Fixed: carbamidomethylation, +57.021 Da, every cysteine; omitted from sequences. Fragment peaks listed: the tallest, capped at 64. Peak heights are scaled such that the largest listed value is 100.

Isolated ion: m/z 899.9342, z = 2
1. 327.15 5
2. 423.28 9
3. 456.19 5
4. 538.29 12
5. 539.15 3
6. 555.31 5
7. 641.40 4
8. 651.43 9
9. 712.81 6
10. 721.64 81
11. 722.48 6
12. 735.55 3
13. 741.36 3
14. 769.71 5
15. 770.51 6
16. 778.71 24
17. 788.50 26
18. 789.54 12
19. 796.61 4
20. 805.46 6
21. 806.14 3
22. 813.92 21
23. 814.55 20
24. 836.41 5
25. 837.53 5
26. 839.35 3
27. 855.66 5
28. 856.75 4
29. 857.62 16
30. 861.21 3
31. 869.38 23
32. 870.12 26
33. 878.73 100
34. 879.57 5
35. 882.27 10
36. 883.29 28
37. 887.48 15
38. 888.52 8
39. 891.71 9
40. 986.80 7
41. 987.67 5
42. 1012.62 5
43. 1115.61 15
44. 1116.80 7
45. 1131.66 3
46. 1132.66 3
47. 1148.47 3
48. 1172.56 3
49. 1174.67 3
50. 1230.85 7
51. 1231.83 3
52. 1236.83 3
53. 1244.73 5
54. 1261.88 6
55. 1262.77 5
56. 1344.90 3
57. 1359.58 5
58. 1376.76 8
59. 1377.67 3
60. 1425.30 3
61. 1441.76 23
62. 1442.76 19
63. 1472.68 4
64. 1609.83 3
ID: [Carbamyl]-EANPNDEVVHIDLYK
Chance of being right: 0.85
Could also be: none of these - 0.15
Molecular formula: C78H119N21O28; Calculated monoisotopic mass: 1797.8533 Da; Precursor error: +0.3 ppm; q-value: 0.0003; Organism: Bacillus subtilis; Observed mass: 1797.854 Da; Stretches of unproven order: P4-D6, E7-V8, L13-K15
Peak annotations:
1. 327.15 5 [none]
2. 423.28 9 [y3]
3. 456.19 5 [none]
4. 538.29 12 [y4]
5. 539.15 3 [y4 iso1]
6. 555.31 5 [none]
7. 641.40 4 [none]
8. 651.43 9 [y5]
9. 712.81 6 [none]
10. 721.64 81 [y12++]
11. 722.48 6 [none]
12. 735.55 3 [none]
13. 741.36 3 [none]
14. 769.71 5 [none]
15. 770.51 6 [y6-H2O]
16. 778.71 24 [y13++]
17. 788.50 26 [y6]
18. 789.54 12 [y6 iso1]
19. 796.61 4 [none]
20. 805.46 6 [none]
21. 806.14 3 [none]
22. 813.92 21 [y14++]
23. 814.55 20 [none]
24. 836.41 5 [none]
25. 837.53 5 [none]
26. 839.35 3 [none]
27. 855.66 5 [none]
28. 856.75 4 [none]
29. 857.62 16 [none]
30. 861.21 3 [none]
31. 869.38 23 [none]
32. 870.12 26 [none]
33. 878.73 100 [none]
34. 879.57 5 [none]
35. 882.27 10 [none]
36. 883.29 28 [none]
37. 887.48 15 [y7]
38. 888.52 8 [y7 iso1]
39. 891.71 9 [none]
40. 986.80 7 [none]
41. 987.67 5 [none]
42. 1012.62 5 [none]
43. 1115.61 15 [y9]
44. 1116.80 7 [y9 iso1]
45. 1131.66 3 [none]
46. 1132.66 3 [none]
47. 1148.47 3 [b10]
48. 1172.56 3 [none]
49. 1174.67 3 [none]
50. 1230.85 7 [none]
51. 1231.83 3 [none]
52. 1236.83 3 [none]
53. 1244.73 5 [b11-NH3]
54. 1261.88 6 [none]
55. 1262.77 5 [none]
56. 1344.90 3 [none]
57. 1359.58 5 [b12-NH3]
58. 1376.76 8 [b12]
59. 1377.67 3 [b12 iso1]
60. 1425.30 3 [none]
61. 1441.76 23 [y12]
62. 1442.76 19 [y12 iso1]
63. 1472.68 4 [b13-NH3]
64. 1609.83 3 [y14-NH3]

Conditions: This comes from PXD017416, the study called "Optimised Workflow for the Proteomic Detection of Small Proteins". The sample analysed here came from Bacillus subtilis subsp. subtilis str. 168. Sample conditions: strain: 168 trp+; material: cells; extract: Lys-C digest; method: LTQ Orbitrap Elite, CID. The technique used to fragment the peptides was CID. Fragment masses are of low resolution, good to about 0.5 m/z.